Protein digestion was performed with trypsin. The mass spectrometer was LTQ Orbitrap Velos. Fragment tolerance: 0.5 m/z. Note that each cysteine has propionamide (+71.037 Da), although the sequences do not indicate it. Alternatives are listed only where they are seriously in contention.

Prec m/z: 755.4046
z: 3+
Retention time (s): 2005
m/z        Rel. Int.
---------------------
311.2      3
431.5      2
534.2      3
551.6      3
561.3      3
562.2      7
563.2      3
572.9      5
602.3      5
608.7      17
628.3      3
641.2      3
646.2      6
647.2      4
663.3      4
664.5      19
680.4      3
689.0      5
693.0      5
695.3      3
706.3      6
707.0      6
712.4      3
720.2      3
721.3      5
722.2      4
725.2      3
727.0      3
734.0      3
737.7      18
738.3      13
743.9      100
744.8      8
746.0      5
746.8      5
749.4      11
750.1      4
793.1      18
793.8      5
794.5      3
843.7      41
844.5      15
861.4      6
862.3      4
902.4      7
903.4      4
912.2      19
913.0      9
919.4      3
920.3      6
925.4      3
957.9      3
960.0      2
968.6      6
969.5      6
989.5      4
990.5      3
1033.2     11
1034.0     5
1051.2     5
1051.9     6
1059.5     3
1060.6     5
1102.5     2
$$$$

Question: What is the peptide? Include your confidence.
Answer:
* QAELHTGSLPQIQSTALRGEK	confident, 99%

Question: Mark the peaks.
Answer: 561.3 -> b_5-H2O; 602.3 -> y_5; 608.7 -> y_17+++; 664.5 -> y_12++; 680.4 -> b_6; 749.4 -> precursor-H2O+++; 793.1 -> y_15++; 843.7 -> y_16++; 861.4 -> y_8; 862.3 -> y_8 13C; 912.2 -> y_17++; 968.6 -> y_18++; 989.5 -> y_9; 990.5 -> y_9 13C; 1033.2 -> y_19++; 1102.5 -> y_10

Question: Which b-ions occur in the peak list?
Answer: b6.

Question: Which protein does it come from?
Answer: Acetyl-CoA carboxylase 1 (Acaca, Q5SWU9), residues 827 to 847.